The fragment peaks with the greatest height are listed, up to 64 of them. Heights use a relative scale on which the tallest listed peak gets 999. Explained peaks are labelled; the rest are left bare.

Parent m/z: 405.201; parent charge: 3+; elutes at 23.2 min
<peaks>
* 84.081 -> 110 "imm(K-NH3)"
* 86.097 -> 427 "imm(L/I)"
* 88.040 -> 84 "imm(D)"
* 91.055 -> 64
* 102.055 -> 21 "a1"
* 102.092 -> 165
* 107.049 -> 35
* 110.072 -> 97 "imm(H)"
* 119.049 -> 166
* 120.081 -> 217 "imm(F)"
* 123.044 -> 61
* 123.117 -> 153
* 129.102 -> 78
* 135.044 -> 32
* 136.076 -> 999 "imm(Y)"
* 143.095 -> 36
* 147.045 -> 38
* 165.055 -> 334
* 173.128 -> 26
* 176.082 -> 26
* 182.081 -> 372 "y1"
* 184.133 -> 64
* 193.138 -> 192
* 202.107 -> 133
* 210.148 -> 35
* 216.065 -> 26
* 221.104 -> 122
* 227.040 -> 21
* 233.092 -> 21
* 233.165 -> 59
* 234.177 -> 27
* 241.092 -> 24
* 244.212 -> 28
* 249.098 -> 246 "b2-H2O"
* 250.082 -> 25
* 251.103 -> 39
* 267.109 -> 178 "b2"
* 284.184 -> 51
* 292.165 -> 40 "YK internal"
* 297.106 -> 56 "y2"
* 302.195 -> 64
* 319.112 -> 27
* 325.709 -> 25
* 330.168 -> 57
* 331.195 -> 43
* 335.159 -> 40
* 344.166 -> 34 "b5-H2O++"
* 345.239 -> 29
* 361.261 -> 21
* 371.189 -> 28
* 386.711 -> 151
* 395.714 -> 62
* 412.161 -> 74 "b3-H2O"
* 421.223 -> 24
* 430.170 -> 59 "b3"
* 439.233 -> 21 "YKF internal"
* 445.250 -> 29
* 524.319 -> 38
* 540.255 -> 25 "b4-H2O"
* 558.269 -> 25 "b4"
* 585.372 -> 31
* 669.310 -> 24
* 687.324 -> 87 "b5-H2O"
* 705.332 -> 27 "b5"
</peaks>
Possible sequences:
1. EHYKFIVDY - 99%
PTMs: none
Molecular formula: C59H80N12O16
Monoisotopic mass: 1212.5815 Da
Bond coverage: 6 of 8
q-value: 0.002
Protein match: KIF-binding protein (KIFBP, Q96EK5)
Protein's organism: Homo sapiens
Observed mass: 1212.581 Da
Residues whose order the peaks leave open: E1-H2, I6-V7

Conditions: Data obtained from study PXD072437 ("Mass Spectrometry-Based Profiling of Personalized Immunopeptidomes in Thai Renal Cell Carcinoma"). The biological material was derived from Homo sapiens. Conditions of this sample: material: kidney tumour tissue; clinical group: renal cell carcinoma; extract: HLA class I immunopeptides (W6/32 immunoprecipitation); fraction: 4. A protease was not used on the sample before the peptides were measured. MS instrument: Q Exactive HF.